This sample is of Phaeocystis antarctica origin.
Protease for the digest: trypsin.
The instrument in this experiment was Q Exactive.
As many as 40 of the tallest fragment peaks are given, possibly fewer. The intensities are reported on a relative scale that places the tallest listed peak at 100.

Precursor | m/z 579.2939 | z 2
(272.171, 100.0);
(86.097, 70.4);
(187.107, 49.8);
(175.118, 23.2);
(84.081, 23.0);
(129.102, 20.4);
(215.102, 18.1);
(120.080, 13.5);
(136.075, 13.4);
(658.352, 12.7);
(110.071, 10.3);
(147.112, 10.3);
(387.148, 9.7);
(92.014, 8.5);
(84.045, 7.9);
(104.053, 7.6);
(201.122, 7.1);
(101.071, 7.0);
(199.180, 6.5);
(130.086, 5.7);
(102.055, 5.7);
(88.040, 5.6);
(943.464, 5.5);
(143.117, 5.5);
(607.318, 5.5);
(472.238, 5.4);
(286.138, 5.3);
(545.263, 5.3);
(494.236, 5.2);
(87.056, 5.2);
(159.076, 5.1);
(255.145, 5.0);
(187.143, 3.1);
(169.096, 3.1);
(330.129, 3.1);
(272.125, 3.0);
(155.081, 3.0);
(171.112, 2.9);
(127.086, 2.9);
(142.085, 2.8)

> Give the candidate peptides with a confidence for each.
DVDGILSADPR
Confidence in the match: secure, 99%

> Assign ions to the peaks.
175.118 → y1 +R
272.171 → y2 +P
545.263 → y5 +SAD
658.352 → y6 +L
472.238 → y9²⁺ +DGI
215.102 → b2 +DV
330.129 → b3 +D
387.148 → b4 +G
255.145 → y2-NH3
88.040 → a1
187.107 → a2
143.117 → internal GI-CO
159.076 → internal SA
171.112 → internal GI
201.122 → internal LS
272.125 → internal VDG
286.138 → internal DGI
86.097 → imm L/I

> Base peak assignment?
m/z 272.171 represents y2, namely the last 2 residues (PR), charge 1+.

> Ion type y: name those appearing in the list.
y1, y2, y5, y6 and y9.

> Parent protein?
aspartate kinase (PANT1444_LOCUS13480, A0A7S0EUU4), residues 21 to 31.

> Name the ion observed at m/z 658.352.
m/z 658.352, ion y6, the last 6 residues (LSADPR), charge 1+.